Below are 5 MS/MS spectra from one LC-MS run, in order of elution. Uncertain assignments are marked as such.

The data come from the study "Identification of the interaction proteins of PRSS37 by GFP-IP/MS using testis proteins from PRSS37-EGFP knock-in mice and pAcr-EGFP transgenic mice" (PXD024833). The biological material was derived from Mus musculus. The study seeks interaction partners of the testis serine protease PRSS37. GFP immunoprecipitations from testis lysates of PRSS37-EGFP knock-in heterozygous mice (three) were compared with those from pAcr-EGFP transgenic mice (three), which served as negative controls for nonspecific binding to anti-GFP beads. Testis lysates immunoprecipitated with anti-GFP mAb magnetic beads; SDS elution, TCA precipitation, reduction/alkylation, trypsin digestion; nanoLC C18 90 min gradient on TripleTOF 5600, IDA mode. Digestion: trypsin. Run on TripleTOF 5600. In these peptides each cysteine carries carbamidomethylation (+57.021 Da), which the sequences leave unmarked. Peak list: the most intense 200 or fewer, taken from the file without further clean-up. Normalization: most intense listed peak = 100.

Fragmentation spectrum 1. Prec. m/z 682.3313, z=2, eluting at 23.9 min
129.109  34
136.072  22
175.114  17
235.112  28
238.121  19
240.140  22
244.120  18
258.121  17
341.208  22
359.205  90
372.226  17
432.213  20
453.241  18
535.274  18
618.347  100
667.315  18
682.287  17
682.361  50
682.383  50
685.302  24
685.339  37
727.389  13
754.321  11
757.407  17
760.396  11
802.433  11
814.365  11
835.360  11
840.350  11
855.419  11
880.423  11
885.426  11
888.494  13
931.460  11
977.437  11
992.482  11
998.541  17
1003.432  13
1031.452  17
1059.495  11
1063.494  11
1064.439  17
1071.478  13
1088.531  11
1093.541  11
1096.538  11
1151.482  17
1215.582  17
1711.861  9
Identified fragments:
y3	359.205
y6	685.339
y7	814.365
y8	977.437
y10	1151.482
y6-18	667.315
Candidates, best first:
1. VLSSYEPNDPSR, very likely, 90%
Elemental formula: C58H90N16O22
Theoretical neutral mass: 1362.6416 Da

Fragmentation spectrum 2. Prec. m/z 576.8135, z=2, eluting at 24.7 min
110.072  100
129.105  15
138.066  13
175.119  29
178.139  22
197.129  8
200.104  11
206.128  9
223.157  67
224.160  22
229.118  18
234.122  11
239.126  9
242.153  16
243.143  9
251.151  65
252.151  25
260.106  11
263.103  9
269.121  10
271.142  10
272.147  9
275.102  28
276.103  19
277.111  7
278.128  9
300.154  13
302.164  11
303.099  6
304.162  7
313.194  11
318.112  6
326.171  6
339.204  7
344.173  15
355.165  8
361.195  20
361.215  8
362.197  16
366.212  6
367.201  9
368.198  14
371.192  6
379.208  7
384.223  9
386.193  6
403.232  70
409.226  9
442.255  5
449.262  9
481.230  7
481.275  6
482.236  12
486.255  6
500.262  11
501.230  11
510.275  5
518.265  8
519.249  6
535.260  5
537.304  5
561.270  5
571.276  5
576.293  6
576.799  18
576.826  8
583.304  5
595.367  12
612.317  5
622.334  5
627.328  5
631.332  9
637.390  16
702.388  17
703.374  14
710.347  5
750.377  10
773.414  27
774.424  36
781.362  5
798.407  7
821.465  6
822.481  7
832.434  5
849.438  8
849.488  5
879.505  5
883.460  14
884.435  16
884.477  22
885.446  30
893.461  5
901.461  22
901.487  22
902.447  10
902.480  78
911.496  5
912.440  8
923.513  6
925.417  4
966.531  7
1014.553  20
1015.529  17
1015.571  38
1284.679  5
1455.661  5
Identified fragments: no assignments
Candidates, best first: none found

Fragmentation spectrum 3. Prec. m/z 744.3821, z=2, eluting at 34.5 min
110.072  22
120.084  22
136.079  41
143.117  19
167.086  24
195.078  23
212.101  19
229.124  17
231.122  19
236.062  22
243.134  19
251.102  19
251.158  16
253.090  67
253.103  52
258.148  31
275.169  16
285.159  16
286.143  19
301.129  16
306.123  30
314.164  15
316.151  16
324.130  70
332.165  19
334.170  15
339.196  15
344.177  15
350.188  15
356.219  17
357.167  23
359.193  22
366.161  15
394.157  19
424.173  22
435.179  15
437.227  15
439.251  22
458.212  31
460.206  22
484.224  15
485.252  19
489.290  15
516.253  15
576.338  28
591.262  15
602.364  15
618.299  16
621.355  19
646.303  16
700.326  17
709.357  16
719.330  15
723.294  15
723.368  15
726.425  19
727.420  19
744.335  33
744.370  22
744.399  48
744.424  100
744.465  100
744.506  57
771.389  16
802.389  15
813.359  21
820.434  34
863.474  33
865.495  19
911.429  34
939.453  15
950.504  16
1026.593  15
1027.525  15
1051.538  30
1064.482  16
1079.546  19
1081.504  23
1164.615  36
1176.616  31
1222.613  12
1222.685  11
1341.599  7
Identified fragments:
y2	275.169
y5	576.338
y8	863.474
y9	950.504
y10	1051.538
y11	1164.615
b2	253.090
b3	324.130
b8	813.359
y2-17	258.148
b3-18	306.123
internal MVT	332.165
internal ITSG	359.193
imm. H	110.072
Candidates, best first:
1. DHAITSGMVTSLQK, near certain, 99%
Elemental formula: C62H106N18O22S
Theoretical neutral mass: 1486.7450 Da

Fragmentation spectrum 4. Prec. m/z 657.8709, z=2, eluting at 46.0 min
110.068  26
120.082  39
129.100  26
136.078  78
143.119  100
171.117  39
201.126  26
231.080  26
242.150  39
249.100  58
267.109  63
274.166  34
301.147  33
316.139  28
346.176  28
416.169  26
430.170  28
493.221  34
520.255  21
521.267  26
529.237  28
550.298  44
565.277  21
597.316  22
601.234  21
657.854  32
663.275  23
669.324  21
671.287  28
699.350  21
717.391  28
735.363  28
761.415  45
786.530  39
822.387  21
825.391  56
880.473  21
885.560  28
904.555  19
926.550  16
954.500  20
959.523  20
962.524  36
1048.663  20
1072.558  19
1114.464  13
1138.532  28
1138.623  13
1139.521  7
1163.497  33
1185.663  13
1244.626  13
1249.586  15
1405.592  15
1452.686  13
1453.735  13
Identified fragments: no assignments
Candidates, best first: no reliable match

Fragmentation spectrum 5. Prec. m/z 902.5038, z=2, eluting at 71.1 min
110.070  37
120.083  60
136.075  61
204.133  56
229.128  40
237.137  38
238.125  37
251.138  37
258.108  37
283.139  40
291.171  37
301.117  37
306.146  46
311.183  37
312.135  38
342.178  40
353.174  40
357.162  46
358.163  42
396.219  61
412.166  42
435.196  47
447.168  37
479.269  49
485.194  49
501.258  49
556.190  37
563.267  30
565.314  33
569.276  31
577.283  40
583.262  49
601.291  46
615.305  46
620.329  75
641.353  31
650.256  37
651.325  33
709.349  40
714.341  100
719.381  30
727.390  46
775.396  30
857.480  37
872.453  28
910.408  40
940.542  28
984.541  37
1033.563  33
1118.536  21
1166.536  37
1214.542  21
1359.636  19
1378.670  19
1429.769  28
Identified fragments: no assignments
Candidates, best first: unassigned